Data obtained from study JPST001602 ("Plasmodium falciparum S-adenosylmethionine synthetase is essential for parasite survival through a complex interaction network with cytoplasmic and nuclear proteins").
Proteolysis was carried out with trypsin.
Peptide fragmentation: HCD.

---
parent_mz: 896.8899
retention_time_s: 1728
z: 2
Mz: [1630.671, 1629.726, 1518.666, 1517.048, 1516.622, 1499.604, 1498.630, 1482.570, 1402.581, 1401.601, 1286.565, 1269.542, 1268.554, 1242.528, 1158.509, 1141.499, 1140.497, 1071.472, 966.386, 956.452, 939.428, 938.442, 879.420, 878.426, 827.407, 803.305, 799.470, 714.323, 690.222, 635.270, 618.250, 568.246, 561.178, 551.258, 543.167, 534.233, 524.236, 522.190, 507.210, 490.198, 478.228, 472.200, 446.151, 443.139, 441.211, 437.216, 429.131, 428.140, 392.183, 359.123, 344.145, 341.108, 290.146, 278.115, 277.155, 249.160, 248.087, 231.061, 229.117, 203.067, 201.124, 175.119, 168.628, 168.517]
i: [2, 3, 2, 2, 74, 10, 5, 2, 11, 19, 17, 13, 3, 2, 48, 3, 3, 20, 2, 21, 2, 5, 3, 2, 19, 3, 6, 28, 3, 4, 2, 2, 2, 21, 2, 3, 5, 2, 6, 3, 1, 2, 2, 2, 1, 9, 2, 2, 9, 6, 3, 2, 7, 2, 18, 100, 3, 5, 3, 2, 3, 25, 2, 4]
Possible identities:
  YIDDQSDELYNFDR - 0.99
PTMs: none | Molecular formula: C78H109N19O30 | Monoisotopic mass: 1791.7588 Da | Precursor error: +3.6 ppm | Backbone bonds with an ion: 12 of 13
Peak assignments: y1 (175.119); y2 (290.146); y3 (437.216); y4 (551.258); y5 (714.323); y6 (827.407); y7 (956.452); y8 (1071.472); y9 (1158.509); y10 (1286.565); y11 (1401.601); y12 (1516.622); b2 (277.155); b3 (392.183); b4 (507.210); b5 (635.270); b10 (1242.528); y4-NH3 (534.233); y7-H2O (938.442); y7-NH3 (939.428); y9-H2O (1140.497); y10-H2O (1268.554); y10-NH3 (1269.542); y12-NH3 (1499.604); a2 (249.160); ID-CO internal (201.124); SD internal (203.067); ID internal (229.117); DD internal (231.061); YN internal (278.115); IDD internal (344.145); DDQ internal (359.123); DDQS internal (446.151); y9-H2O iso1 (1141.499)